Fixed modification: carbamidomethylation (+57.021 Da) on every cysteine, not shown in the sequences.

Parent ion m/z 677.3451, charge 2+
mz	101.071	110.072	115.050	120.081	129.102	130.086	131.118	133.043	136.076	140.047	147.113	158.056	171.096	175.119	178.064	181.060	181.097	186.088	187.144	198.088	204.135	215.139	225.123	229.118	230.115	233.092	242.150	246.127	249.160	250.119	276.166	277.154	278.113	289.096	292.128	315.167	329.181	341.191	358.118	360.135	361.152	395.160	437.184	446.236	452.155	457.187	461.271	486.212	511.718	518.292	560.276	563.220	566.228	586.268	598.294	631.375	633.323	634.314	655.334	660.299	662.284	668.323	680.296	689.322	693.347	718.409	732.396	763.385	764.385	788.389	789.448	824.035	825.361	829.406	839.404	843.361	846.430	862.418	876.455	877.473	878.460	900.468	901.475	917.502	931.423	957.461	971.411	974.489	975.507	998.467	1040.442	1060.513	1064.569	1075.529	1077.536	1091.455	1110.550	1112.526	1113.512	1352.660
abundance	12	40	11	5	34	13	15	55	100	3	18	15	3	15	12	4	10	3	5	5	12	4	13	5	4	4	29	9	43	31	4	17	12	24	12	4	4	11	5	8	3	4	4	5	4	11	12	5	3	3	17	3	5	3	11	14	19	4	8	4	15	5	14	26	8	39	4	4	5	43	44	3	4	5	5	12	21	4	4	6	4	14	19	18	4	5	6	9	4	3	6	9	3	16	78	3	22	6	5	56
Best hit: LYCQASGLGGTVK (prob. 99%)
Theoretical neutral mass: 1352.6758 Da
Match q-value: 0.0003
Species: Nematostella vectensis
Observed mass: 1352.676 Da
Residues the ladder does not order: L1-Y2, G7-L8, G9-V12
Marked peaks: 136.076 is imm(Y), 1077.536 is y11, 133.043 is imm(C(cam)), 789.448 is y9, 249.160 is a2, 718.409 is y8, 129.102 is y1-18, 147.113 is y1, 917.502 is y10, 277.154 is b2, 631.375 is y7, 900.468 is y10-17, 130.086 is y1-17, 101.071 is imm(Q), 461.271 is y5, 1060.513 is y11-17, 360.135 is int CQA, 315.167 is int SGLG, 329.181 is int ASGL, 437.184 is b3

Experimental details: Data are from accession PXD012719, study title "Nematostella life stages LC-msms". Organism: Nematostella vectensis. Enzyme used for proteolysis: trypsin. Acquired on Q Exactive. Fragment peaks have been charge-reduced to 1+ wherever their charge could be determined.